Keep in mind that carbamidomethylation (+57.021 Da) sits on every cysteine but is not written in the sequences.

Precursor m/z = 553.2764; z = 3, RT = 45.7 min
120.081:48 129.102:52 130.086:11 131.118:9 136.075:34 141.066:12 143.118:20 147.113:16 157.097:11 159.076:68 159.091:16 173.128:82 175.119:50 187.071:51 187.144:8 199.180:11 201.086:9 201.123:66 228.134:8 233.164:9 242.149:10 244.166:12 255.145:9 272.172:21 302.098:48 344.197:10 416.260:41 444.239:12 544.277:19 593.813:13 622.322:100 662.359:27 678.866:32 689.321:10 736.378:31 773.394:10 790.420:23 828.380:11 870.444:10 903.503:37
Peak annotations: 622.322: y12++, 159.076: a2+, 129.102: internal-GV-CO, 187.071: b2+, 175.119: y1+, 302.098: b3+, 416.260: y4+, 678.866: y13++, 736.378: y14++, 544.277: y10++, 593.813: y11++, 444.239: y8++, 157.097: internal-GV, 242.149: internal-AGI, 344.197: y6++, 870.444: y8-NH3+, 201.086: internal-AE, 228.134: internal-GVA
Best match: DADIGVAEAERDAGIR
ID confidence: 99%
Modifications: none; Formula: C67H112N22O27; Monoisotopic mass: 1656.8067 Da; Mass error: +0.4 ppm; Explained intensity: 54%; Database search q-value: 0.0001; Source protein: Flotillin-2 (FLOT2, Q14254); Protein positions: 178-193; Protein's organism: Homo sapiens; Residues whose order the peaks leave open: D1-A2, A7-E8, A9-E10, R11-D12, A13-I15

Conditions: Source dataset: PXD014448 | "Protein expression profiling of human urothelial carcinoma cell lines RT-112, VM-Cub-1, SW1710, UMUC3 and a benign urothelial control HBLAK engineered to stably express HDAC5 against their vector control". In terms of species, the sample is from Homo sapiens. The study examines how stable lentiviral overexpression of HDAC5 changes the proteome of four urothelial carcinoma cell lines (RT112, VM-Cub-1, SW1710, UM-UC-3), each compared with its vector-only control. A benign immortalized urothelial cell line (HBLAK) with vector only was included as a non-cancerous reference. Recorded for this sample: strain: HBLAK; material: cultured cells; genotype: empty vector control; health: benign urothelial; medium: CnT-Prime epithelial culture medium. Protease used: trypsin. Fragmentation was carried out by HCD, with Q Exactive as the instrument.